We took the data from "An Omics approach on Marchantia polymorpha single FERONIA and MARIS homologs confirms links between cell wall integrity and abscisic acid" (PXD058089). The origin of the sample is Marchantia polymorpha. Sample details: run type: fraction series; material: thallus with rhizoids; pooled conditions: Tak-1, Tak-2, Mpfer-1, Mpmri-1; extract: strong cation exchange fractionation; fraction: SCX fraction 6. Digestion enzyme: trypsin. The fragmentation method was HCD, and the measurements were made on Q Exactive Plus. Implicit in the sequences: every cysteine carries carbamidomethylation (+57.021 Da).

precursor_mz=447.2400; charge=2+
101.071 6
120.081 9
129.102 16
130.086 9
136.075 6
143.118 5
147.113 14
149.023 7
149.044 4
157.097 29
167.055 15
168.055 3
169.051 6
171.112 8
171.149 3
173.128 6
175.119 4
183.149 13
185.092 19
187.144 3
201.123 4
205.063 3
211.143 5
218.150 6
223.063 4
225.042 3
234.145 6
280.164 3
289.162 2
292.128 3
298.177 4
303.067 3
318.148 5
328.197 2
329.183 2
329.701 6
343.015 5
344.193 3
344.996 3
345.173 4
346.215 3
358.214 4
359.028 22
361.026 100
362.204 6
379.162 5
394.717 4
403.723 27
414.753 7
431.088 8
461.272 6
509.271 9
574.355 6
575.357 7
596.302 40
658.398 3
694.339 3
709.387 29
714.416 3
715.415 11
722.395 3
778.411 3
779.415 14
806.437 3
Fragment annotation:
| m/z | ion |
|---|---|
| 147.113 | y1+ |
| 218.150 | y2+ |
| 509.271 | y4+ |
| 596.302 | y5+ |
| 709.387 | y6+ |
| 806.437 | y7+ |
| 403.723 | y7++ |
| 185.092 | b2+ |
| 298.177 | b3+ |
| 129.102 | y1-H2O+ |
| 130.086 | y1-NH3+ |
| 201.123 | y2-NH3+ |
| 328.197 | y3-H2O+ |
| 329.183 | y3-NH3+ |
| 394.717 | y7-H2O++ |
| 280.164 | b3-H2O+ |
| 157.097 | a2+ |
| 379.162 | internal SYQ |
| 101.071 | immonium Q |
| 136.075 | immonium Y |
Ranked matches:
1. SPLSYQAK (99%)
Calculated mass: 892.4654 Da | Mass error: +0.0 ppm | Matched intensity: 40% | Cleavages seen: 6 of 7 | Precursor neutral mass: 892.465 Da